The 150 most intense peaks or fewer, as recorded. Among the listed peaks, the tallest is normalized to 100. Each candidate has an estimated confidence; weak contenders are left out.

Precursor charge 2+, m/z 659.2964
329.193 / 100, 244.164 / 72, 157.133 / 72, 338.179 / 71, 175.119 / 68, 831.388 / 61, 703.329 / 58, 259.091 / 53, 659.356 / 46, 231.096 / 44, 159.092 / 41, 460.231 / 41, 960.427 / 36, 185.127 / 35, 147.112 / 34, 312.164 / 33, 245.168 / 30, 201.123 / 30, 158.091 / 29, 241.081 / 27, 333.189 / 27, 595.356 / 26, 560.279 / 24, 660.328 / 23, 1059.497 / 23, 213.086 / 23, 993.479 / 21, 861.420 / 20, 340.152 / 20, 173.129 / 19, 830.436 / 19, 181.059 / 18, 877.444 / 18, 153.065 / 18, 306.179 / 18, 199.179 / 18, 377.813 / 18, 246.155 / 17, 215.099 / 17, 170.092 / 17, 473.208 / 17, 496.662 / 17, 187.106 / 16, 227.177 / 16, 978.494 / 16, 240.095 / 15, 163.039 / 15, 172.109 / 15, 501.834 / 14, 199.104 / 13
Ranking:
  EEVEGAGWMPGR 0.99
Calculated mass: 1316.5819 Da | Error: -2.8 ppm | Bond coverage: 7 of 11 | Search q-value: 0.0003 | Protein match: Protein AHNAK2 (AHNAK2, Q8IVF2) | Termini: one end was not made by the enzyme
Assignments: 158.09 [y1-NH3] | 159.09 [W immonium] | 175.12 [y1] | 231.10 [a2] | 241.08 [b2-H2O] | 259.09 [b2] | 312.16 [y3-NH3] | 329.19 [y3] | 340.15 [b3-H2O] | 460.23 [y4] | 703.33 [y6] | 831.39 [y8] | 960.43 [y9] | 1059.50 [y10]

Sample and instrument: Material from Homo sapiens was analysed. Sample details: material: cells; extract: streptavidin pull-down of biotinylated proteins. The protease here was trypsin. MS/MS acquired on Q Exactive HF. Peaks come from MaxQuant's processed lists, in which most multiply charged fragments are given as 1+.